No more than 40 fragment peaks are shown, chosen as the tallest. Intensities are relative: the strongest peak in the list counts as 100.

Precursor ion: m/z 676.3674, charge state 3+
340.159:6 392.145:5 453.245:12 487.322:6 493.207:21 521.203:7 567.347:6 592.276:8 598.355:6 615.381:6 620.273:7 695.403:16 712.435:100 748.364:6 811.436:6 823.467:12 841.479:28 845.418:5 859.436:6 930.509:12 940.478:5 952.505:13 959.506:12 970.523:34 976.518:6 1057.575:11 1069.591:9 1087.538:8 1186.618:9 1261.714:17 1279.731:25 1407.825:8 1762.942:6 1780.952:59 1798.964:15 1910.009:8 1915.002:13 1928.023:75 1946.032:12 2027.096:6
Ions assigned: no assignments
Plausible peptides: none found
Precursor neutral mass: 2026.080 Da

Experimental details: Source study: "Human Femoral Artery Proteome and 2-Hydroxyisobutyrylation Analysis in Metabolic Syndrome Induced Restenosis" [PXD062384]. The sample was sourced from Homo sapiens. The peptides result from digestion with trypsin. Tandem mass spectra were obtained on timsTOF Pro. Note that fragments of known charge are reported as if singly charged.